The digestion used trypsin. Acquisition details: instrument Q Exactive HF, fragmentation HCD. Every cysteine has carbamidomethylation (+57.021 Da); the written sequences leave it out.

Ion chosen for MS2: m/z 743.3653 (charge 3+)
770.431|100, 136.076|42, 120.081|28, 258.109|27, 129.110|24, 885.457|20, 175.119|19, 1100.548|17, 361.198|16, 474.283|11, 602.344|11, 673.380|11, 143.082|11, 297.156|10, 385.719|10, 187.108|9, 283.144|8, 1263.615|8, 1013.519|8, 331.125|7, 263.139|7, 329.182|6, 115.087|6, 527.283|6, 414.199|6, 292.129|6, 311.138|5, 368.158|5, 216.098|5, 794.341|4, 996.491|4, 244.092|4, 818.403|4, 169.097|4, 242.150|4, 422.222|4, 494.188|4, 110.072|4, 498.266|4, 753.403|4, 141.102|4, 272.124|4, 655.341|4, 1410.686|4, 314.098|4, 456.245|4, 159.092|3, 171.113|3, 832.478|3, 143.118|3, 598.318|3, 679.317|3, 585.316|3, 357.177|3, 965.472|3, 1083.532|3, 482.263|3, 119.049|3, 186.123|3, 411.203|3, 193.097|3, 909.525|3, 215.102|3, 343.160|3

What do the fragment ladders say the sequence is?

A precursor at m/z 743.3653 with charge 3+ means a neutral mass of 2227.074 Da.

y fragments, read from the C-terminus, starting with one water and one proton (19.018):
y1 175.119: +156.101 = R
y2 361.198: +186.079 = W
y3 474.283: +113.085 = L/I
y4 602.344: +128.061 = Q
y5 673.380: +71.036 = A
y6 770.431: +97.051 = P
y7 885.457: +115.026 = D
y8 1013.519: +128.062 = Q
y9 1100.548: +87.029 = S
y10 1263.615: +163.067 = Y
y11 1410.686: +147.071 = F
Remaining mass between the last y ion and MH+: 817.40 = an unassigned stretch

With a proton (1.007) as the starting point, the b ladder from the N-terminus reads:
b2 143.082: +142.075 = maybe A + A
b3 258.109: +115.027 = D
b4 357.177: +99.068 = V
b5 414.199: +57.022 = G
b6 527.283: +113.084 = L/I
b7 598.318: +71.035 = A
b8 655.341: +57.023 = G
b9 818.403: +163.062 = Y
b10 965.472: +147.069 = F

So far the sequence reads [gap 142.075]DVGLAGYFYSQDPAQLWR, with masses in place of the unread parts. Each L may be isoleucine.

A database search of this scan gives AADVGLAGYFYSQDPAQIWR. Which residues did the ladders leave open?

142.075 Da is AA, whose residues add up to 142.074.
Total: 2227.070 Da calculated, 2227.074 Da from the precursor.

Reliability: high, 99%
Peak assignments:
y1: 175.119
y2: 361.198
y3: 474.283
y4: 602.344
y5: 673.380
y6: 770.431
y6++: 385.719
y7: 885.457
y8: 1013.519
y9: 1100.548
y10: 1263.615
y11: 1410.686
b2: 143.082
b3: 258.109
b4: 357.177
b5: 414.199
b6: 527.283
b7: 598.318
b8: 655.341
b9: 818.403
b10: 965.472
y4-NH3: 585.316
y6-NH3: 753.403
y8-NH3: 996.491
y9-NH3: 1083.532
a2: 115.087
a4: 329.182
internal PA-CO: 141.102
internal GL-CO: 143.118
internal PA: 169.097
internal GL: 171.113
internal DV-CO: 187.108
internal DV: 215.102
internal SQ: 216.098
internal QI: 242.150
internal QD: 244.092
internal DVG: 272.124
internal YF-CO: 283.144
internal AGY: 292.129
internal PAQ: 297.156
internal YF: 311.138
internal SQD: 331.125
internal ADVG: 343.160
internal GYF: 368.158
internal YSQD: 494.188
immonium F: 120.081
immonium Y: 136.076
immonium W: 159.092